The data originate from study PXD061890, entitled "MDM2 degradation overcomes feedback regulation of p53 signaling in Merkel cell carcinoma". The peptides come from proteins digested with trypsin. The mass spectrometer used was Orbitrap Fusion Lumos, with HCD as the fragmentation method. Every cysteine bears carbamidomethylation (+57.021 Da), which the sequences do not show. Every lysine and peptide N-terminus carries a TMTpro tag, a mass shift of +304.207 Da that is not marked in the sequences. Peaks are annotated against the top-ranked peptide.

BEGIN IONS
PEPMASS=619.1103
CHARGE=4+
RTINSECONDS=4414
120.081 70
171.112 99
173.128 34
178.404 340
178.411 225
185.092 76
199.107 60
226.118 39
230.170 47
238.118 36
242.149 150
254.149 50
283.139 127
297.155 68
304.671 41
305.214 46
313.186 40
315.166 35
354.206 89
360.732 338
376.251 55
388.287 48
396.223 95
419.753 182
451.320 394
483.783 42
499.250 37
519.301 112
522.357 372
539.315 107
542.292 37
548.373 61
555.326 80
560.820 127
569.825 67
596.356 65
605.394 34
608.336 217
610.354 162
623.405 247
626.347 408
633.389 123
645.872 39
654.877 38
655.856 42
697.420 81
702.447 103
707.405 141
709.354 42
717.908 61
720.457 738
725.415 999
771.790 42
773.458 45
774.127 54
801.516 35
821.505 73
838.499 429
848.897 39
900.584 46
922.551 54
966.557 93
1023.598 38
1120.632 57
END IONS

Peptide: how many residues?
It has 19 residues.

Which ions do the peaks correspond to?
| m/z | ion |
|---|---|
| 171.112 | VA internal |
| 199.107 | TP internal |
| 242.149 | LQ internal |
| 305.214 | intact tag |
| 313.186 | LQA internal |
| 315.166 | AAAT internal |
| 360.732 | y4(2+) |
| 376.251 | b1 |
| 451.320 | y1 |
| 522.357 | y2 |
| 539.315 | b2 |
| 605.394 | y3-H2O |
| 608.336 | b3-H2O |
| 623.405 | y3 |
| 626.347 | b3 |
| 697.420 | a4 |
| 702.447 | y4-H2O |
| 707.405 | b4-H2O |
| 720.457 | y4 |
| 725.415 | b4 |
| 821.505 | y5 |
| 838.499 | b5 |
| 922.551 | y6 |
| 966.557 | b6 |
| 1023.598 | y7 |
| 1120.632 | b8-H2O |

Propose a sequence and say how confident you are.
* AYSVLQATVAAATTTPTAK - 99%

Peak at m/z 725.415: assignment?
Ion: b4. m/z: 725.415. Corresponds to the first 4 residues (AYSV), charge 1+.

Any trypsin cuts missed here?
The peptide contains none.